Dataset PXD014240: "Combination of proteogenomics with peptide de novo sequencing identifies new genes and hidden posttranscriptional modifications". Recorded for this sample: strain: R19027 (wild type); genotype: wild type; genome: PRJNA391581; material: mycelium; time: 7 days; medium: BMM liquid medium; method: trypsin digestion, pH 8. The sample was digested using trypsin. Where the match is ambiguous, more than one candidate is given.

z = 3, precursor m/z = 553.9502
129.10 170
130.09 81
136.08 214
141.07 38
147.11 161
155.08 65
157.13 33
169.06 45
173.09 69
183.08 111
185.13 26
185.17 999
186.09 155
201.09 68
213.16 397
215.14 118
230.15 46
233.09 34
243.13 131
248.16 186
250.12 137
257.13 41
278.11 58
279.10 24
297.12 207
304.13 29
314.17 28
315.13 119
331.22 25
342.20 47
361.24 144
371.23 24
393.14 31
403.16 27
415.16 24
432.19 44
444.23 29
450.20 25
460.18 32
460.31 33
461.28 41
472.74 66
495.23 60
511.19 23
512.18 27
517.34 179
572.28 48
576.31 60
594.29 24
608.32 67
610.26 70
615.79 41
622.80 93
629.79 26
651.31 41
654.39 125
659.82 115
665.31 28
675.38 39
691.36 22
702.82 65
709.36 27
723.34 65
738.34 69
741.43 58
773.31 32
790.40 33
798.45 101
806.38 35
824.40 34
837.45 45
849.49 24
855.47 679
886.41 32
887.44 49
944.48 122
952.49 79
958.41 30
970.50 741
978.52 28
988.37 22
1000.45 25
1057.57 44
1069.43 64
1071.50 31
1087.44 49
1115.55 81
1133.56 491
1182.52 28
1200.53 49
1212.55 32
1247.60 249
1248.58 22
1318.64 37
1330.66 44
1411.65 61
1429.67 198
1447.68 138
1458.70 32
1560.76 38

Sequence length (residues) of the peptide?
The peptide is 16 residues long.

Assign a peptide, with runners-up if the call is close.
#1 VLEANYDGGSHGVLTK 0.99

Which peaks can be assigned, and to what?
y1-H2O 129.10
y1-NH3 130.09
immonium Y 136.08
y1 147.11
internal EA-CO 173.09
internal EA-H2O 183.08
a2 185.17
internal AN 186.09
internal EA 201.09
b2 213.16
internal LT 215.14
y2-H2O 230.15
internal LE 243.13
y2 248.16
internal NY-CO 250.12
internal NY 278.11
internal YD 279.10
internal EAN-H2O 297.12
internal LEA 314.17
internal EAN 315.13
b3 342.20
y3 361.24
internal NYD 393.14
y4 460.31
y5 517.34
y12-NH3^2+ 615.79
y13-NH3^2+ 651.31
y6 654.39
y13^2+ 659.82
y7 741.43
y8 798.45
y9-H2O 837.45
y9 855.47
y10-H2O 952.49
y10 970.50
y11-H2O 1115.55
y11 1133.56
b12-H2O 1182.52
b12 1200.53
y12 1247.60
y13 1318.64
y14-H2O 1429.67
y14 1447.68
y15 1560.76

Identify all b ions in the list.
b2, b3 and b12.

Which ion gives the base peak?
m/z 185.17, ion a2, the first 2 residues (VL), charge 1+, minus CO.

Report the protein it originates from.
Catalase-peroxidase (katG, A0A8S8ZXI8), residues 597 to 612.